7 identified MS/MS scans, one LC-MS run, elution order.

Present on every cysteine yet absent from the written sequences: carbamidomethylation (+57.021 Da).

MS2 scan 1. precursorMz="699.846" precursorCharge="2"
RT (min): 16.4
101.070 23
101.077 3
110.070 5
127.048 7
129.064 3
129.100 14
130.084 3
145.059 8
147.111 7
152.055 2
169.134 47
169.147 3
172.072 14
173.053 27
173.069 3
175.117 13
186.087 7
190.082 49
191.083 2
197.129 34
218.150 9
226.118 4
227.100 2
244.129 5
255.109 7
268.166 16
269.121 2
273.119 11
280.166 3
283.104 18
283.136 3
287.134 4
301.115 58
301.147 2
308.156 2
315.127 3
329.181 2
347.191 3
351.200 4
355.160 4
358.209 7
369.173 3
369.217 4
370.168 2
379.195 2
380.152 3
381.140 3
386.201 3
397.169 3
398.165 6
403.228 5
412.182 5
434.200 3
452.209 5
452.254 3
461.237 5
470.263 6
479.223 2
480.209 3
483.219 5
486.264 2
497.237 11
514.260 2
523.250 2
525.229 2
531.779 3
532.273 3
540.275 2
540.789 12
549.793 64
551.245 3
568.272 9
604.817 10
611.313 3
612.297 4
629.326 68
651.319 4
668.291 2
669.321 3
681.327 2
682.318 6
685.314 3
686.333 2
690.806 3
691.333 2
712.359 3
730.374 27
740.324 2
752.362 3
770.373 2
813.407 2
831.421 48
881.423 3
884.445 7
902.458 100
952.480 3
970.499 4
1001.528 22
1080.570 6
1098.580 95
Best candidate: N[+0.9840]GQPVATTPANEAK, 95%
Peaks accounted for: Imm-Q (101.070), y1-H2O (129.100), y1-NH3 (130.084), a2 (145.059), y1 (147.111), internal PV-CO (169.134), b2 (173.053), internal GQ (186.087), internal PV (197.129), y2 (218.150), internal QP (226.118), internal PVA (268.166), a3 (273.119), b3-H2O (283.104), internal GQP (283.136), b3 (301.115), internal ANE (315.127), y3-H2O (329.181), y3 (347.191), internal PVAT (369.217), a4 (370.168), b4-H2O (380.152), b4-NH3 (381.140), b4 (398.165), internal PANE (412.182), y4 (461.237), internal PVATT (470.263), b5-H2O (479.223), b5-NH3 (480.209), internal PANEA (483.219), b5 (497.237), y5-H2O (514.260), y5 (532.273), a6 (540.275), y11-H2O^2 (540.789), y11^2 (549.793), b6-NH3 (551.245), b6 (568.272), y12-H2O^2 (604.817), y6-H2O (611.313), y6-NH3 (612.297), y6 (629.326), b7 (669.321), prec-NH3^2 (691.333), y7-H2O (712.359), y7 (730.374), b8-H2O (752.362), b8 (770.373), y8-H2O (813.407), y8 (831.421), y9-H2O (884.445), y9 (902.458), y10 (1001.528), y11-H2O (1080.570), y11 (1098.580)

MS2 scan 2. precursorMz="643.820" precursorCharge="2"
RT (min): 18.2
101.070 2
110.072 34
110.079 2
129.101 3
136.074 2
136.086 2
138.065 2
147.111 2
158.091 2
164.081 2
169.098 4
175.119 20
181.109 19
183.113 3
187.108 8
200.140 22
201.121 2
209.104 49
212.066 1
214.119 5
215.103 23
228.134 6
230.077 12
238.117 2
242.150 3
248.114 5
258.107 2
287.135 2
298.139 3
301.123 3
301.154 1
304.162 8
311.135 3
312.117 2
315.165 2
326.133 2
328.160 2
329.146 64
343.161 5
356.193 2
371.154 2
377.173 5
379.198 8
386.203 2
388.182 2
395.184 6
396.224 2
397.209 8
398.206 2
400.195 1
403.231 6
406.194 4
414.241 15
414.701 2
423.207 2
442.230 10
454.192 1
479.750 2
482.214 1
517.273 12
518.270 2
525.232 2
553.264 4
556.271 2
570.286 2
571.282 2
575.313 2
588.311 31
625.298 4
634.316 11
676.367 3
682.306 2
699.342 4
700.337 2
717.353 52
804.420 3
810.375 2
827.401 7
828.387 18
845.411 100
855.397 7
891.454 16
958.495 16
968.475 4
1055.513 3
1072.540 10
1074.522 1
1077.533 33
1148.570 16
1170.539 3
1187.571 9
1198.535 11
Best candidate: VN[+0.9840]NIQEANVER, 98%
Peaks accounted for: Imm-Q (101.070), y1-NH3 (158.091), y1 (175.119), a2 (187.108), internal NI-CO (200.140), internal NV (214.119), b2 (215.103), internal NI (228.134), internal N[+0.9840]N (230.077), internal IQ (242.150), internal QE (258.107), y2-NH3 (287.135), a3 (301.154), y2 (304.162), b3-H2O (311.135), b3-NH3 (312.117), b3 (329.146), internal N[+0.9840]NI (343.161), internal NIQ (356.193), y3-NH3 (386.203), y3 (403.231), a4 (414.241), y7^2 (423.207), b4 (442.230), y8^2 (479.750), y4 (517.273), y4 iso1 (518.270), b5-NH3 (553.264), b5 (570.286), y5-NH3 (571.282), y5 (588.311), b6-NH3 (682.306), y6 (717.353), y7-H2O (827.401), y7-NH3 (828.387), y7 (845.411), y8 (958.495), y9-NH3 (1055.513), y9 (1072.540), y10-NH3 (1170.539), y10 (1187.571)

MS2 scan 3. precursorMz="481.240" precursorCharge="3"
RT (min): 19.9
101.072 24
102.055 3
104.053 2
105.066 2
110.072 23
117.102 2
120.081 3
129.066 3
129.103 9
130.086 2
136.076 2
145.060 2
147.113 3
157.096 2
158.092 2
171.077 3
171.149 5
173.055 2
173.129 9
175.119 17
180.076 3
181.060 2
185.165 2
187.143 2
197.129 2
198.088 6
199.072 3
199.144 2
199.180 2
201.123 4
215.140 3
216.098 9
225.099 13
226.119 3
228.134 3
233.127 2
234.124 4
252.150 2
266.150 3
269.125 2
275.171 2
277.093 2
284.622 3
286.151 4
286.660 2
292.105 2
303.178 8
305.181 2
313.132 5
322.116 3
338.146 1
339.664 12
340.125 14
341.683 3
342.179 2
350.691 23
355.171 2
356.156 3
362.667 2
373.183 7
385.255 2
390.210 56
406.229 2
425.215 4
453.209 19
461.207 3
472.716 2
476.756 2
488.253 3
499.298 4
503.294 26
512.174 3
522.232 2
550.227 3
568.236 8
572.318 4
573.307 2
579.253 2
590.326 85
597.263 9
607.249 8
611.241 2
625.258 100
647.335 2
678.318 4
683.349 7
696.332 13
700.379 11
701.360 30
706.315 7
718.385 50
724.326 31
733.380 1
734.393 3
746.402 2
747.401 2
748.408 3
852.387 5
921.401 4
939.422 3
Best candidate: HSDLN[+0.9840]GVQSLSQR, 99%
Peaks accounted for: Imm-Q (101.072), Imm-H (110.072), internal GV-CO (129.103), internal N[+0.9840]G-CO (145.060), internal GV (157.096), y1-NH3 (158.092), internal N[+0.9840]G (173.055), internal SL-CO (173.129), y1 (175.119), internal QS-H2O (198.088), internal SL (201.123), internal QS (216.098), b2 (225.099), internal VQ (228.134), y4^2 (252.150), b5^2 (284.622), y2-NH3 (286.151), y5-H2O^2 (286.660), y2 (303.178), b6^2 (313.132), b3-H2O (322.116), b3 (340.125), y6-H2O^2 (350.691), b7^2 (362.667), y3-NH3 (373.183), y3 (390.210), a4 (425.215), b4 (453.209), b9-H2O^2 (461.207), y4 (503.294), b5-H2O (550.227), b5 (568.236), y5-H2O (572.318), y5 (590.326), a6 (597.263), b6-H2O (607.249), b6 (625.258), a7 (696.332), y6-H2O (700.379), y6-NH3 (701.360), b7-H2O (706.315), y6 (718.385), b7 (724.326), b8 (852.387), b9-H2O (921.401), b9 (939.422)

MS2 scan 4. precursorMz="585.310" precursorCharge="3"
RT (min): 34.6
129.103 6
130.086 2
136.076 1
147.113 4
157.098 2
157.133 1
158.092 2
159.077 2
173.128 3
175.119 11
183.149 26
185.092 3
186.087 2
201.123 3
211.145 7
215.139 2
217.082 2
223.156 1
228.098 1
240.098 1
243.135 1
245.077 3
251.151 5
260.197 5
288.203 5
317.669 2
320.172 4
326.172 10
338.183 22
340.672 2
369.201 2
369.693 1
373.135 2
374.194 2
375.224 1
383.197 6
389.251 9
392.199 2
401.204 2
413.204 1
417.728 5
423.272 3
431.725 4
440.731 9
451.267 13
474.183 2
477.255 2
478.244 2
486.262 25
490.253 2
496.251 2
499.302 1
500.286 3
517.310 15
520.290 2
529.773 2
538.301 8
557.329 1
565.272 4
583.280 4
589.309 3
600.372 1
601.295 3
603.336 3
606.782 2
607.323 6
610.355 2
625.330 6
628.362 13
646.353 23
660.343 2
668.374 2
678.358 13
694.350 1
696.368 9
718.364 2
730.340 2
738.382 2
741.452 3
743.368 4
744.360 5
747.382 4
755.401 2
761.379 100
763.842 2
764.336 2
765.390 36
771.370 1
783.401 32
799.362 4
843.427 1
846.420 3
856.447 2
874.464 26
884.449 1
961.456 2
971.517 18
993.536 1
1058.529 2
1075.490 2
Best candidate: SLHLSSASPIDEQTLR, 99%
Peaks accounted for: internal SP-CO (157.098), y1-NH3 (158.092), internal SA (159.077), a2 (173.128), y1 (175.119), internal PI-CO (183.149), internal SP (185.092), b2 (201.123), internal PI (211.145), internal TL (215.139), internal DE-CO (217.082), internal LH-CO (223.156), internal DE (245.077), internal LH (251.151), y2 (288.203), b3-H2O (320.172), internal PID (326.172), b3 (338.183), internal DEQ (373.135), b8-H2O^2 (383.197), y3 (389.251), b8^2 (392.199), internal SPID (413.204), a4 (423.272), b9-H2O^2 (431.725), b9^2 (440.731), b4 (451.267), internal DEQT (474.183), y8-H2O^2 (477.255), y8^2 (486.262), y4-H2O (499.302), y4-NH3 (500.286), y4 (517.310), b5-H2O (520.290), y9^2 (529.773), b5 (538.301), internal PIDEQ (583.280), b6-H2O (607.323), b6 (625.330), y5 (646.353), a7 (668.374), b7-H2O (678.358), b7 (696.368), y6-H2O (743.368), y6-NH3 (744.360), a8 (755.401), y6 (761.379), b8-H2O (765.390), b8 (783.401), y7-H2O (856.447), y7 (874.464), y8 (971.517), b10 (993.536)

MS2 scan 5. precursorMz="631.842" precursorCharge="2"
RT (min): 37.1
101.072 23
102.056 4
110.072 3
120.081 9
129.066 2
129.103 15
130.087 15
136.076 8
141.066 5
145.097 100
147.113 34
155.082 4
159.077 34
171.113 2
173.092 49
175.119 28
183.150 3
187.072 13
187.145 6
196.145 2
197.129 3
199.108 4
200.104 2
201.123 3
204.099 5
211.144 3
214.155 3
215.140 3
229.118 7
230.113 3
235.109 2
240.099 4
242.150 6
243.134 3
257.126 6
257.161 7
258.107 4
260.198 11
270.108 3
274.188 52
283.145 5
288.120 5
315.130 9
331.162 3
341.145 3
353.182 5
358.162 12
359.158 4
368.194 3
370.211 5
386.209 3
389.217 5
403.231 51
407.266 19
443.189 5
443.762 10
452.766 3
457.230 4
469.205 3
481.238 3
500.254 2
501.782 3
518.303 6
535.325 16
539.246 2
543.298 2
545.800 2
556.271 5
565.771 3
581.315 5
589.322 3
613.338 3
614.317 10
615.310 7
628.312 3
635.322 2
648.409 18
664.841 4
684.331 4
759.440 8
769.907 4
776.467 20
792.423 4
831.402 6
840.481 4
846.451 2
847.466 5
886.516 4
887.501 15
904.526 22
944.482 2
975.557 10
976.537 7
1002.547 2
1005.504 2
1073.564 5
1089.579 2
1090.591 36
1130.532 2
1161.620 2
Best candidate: TAN[+0.9840]AQQLQFIK, 99%
Peaks accounted for: Imm-Q (101.072), Imm-F (120.081), y1-H2O (129.103), y1-NH3 (130.087), a2 (145.097), y1 (147.113), b2-H2O (155.082), internal AN[+0.9840]-CO (159.077), b2 (173.092), internal AN[+0.9840] (187.072), internal AQ (200.104), internal QL-CO (214.155), internal QL (242.150), internal QQ (257.126), internal AN[+0.9840]A (258.107), y2 (260.198), b3-H2O (270.108), b3 (288.120), internal N[+0.9840]AQ (315.130), a4 (331.162), b4-H2O (341.145), b4 (359.158), internal QQL (370.211), internal LQF (389.217), y3 (407.266), internal N[+0.9840]AQQ (443.189), y7^2 (452.766), b5-H2O (469.205), y4-NH3 (518.303), y4 (535.325), y9^2 (545.800), y10^2 (581.315), y5 (648.409), y6-NH3 (759.440), y6 (776.467), y7-NH3 (887.501), y7 (904.526), y8 (975.557), y9-NH3 (1073.564), y9 (1090.591), y10 (1161.620)

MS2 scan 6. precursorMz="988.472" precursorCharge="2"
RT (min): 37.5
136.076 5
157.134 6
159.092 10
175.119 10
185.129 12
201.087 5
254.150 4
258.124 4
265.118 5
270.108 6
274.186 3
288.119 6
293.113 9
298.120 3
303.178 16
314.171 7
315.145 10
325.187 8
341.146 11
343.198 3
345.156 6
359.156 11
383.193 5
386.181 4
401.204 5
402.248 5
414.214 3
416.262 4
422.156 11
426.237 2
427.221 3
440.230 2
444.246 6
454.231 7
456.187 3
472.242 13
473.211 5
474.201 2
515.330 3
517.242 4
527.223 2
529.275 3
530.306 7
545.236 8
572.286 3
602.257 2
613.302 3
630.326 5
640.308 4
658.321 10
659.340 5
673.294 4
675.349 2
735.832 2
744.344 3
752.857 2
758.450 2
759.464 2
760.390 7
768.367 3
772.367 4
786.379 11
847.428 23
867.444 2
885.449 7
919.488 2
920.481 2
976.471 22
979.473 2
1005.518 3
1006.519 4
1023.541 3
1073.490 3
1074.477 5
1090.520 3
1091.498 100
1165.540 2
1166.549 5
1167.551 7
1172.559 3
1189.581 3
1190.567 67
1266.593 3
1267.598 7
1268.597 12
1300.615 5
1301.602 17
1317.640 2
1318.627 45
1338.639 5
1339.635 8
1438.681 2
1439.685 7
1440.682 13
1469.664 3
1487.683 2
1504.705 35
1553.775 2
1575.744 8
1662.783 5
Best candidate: IAESAWQVN[+0.9840]ESTENIGAR, 99%
Peaks accounted for: a2 (157.134), Imm-W (159.092), y1 (175.119), b2 (185.129), internal AE (201.087), internal AW (258.124), internal AES-H2O (270.108), internal AES (288.119), y3 (303.178), b3 (314.171), internal WQ (315.145), internal SAW (345.156), internal AESA (359.156), b4-H2O (383.193), internal AWQ (386.181), b4 (401.204), internal WQV (414.214), y4 (416.262), a5 (444.246), b5-H2O (454.231), b5 (472.242), internal SAWQ (473.211), internal ESAW (474.201), y5 (530.306), a6 (630.326), b6-H2O (640.308), b6 (658.321), y13-NH3^2 (744.344), y13^2 (752.857), y7 (760.390), b7-H2O (768.367), b7 (786.379), y8 (847.428), b8-H2O (867.444), b8 (885.449), y9 (976.471), prec-H2O^2 (979.473), y10-H2O (1073.490), y10-NH3 (1074.477), y10 (1091.498), y11-H2O (1172.559), y11 (1190.567), y12-NH3 (1301.602), y12 (1318.627), y13-NH3 (1487.683), y13 (1504.705), y14 (1575.744), y15 (1662.783)

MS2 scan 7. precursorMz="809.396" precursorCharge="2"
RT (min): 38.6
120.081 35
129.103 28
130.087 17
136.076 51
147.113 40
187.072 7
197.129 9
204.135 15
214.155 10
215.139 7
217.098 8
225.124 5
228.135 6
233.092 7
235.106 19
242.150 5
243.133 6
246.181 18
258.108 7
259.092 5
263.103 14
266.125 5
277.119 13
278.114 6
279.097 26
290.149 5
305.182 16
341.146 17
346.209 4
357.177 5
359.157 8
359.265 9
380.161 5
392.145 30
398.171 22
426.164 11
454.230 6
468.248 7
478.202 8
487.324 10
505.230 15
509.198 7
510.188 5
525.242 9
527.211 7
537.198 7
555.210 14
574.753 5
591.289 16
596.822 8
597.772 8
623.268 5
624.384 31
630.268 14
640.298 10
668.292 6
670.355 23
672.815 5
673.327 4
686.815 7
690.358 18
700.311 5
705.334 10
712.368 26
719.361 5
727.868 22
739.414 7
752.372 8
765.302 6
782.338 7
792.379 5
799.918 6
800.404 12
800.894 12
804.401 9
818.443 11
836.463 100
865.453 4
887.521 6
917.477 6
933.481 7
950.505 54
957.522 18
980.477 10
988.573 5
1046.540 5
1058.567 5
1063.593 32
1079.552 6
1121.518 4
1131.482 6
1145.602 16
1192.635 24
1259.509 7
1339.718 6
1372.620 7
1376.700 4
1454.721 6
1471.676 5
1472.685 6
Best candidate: YN[+0.9840]FELNPDHQLVK, 99%
Peaks accounted for: Imm-F (120.081), y1-H2O (129.103), y1-NH3 (130.087), Imm-Y (136.076), y1 (147.113), internal QL-CO (214.155), internal EL-CO (215.139), internal EL-H2O (225.124), internal LN (228.135), internal N[+0.9840]F-CO (235.106), internal QL (242.150), internal EL (243.133), y2 (246.181), internal N[+0.9840]F (263.103), internal HQ (266.125), internal FE (277.119), b2 (279.097), internal ELN (357.177), y3 (359.265), internal N[+0.9840]FE (392.145), a3 (398.171), b3 (426.164), internal ELNP (454.230), internal PDHQ (478.202), y4 (487.324), internal N[+0.9840]FEL (505.230), a4 (527.211), b4-H2O (537.198), b4 (555.210), internal PDHQL (591.289), y10^2 (596.822), y5 (624.384), b10^2 (630.268), a5 (640.298), b5 (668.292), y11^2 (670.355), b11^2 (686.815), internal PDHQLV (690.358), y12-NH3^2 (719.361), y12^2 (727.868), y6 (739.414), b6-NH3 (765.302), b6 (782.338), prec-H2O^2 (800.404), prec-NH3^2 (800.894), y7-H2O (818.443), y7 (836.463), y8-NH3 (933.481), y8 (950.505), y9 (1063.593), b9 (1131.482), y10 (1192.635), b11 (1372.620), y12 (1454.721), b12 (1471.676), b12 iso1 (1472.685)

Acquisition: The analysed material came from Photorhabdus laumondii. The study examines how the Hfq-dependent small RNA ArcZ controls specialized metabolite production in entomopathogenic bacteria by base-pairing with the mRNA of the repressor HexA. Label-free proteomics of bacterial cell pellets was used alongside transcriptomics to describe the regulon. Proteins were proteolysed with trypsin. Which instrument? Q Exactive.